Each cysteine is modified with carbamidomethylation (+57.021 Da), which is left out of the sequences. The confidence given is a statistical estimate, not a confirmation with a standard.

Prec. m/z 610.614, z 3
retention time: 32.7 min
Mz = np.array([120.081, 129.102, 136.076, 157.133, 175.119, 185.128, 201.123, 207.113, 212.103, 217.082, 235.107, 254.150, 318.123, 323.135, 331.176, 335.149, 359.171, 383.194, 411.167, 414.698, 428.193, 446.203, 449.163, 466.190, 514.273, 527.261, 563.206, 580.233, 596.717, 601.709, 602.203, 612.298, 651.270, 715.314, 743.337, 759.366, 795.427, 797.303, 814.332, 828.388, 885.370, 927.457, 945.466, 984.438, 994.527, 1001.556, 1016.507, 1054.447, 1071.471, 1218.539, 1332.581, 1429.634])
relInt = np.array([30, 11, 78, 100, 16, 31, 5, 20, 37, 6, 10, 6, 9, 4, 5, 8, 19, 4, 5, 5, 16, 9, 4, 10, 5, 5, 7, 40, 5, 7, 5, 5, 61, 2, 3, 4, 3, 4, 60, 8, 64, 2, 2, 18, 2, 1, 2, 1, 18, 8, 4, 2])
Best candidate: AISEPNFSVAYANMCR 99%
Matched intensity: 90%; Bond coverage: 13 of 15; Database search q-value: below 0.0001; Precursor neutral mass: 1828.820 Da; Residues the ladder does not order: A1-I2, S3-E4
Marked peaks: imm. F = 120.081; imm. Y = 136.076; a2 = 157.133; y1 = 175.119; b2 = 185.128; int(IS) = 201.123; int(FS-CO) = 207.113; int(PN) = 212.103; int(SE) = 217.082; int(FS) = 235.107; b3-H2O = 254.150; y2-NH3 = 318.123; y2 = 335.149; int(PNF) = 359.171; b4-H2O = 383.194; int(PNFS) = 446.203; y3-NH3 = 449.163; y3 = 466.190; y4-NH3 = 563.206; y4 = 580.233; b6 = 612.298; y5 = 651.270; y12 2+ = 715.314; b7 = 759.366; y6-NH3 = 797.303; y6 = 814.332; b8-H2O = 828.388; y7 = 885.370; b9-H2O = 927.457; b9 = 945.466; y8 = 984.438; b10 = 1016.507; y9-NH3 = 1054.447; y9 = 1071.471; y10 = 1218.539; y11 = 1332.581; y12 = 1429.634

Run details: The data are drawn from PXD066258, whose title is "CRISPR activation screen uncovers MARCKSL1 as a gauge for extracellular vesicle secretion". Sample organism: Homo sapiens. Enzymatic digestion was performed using trypsin. Ion dissociation was performed by HCD.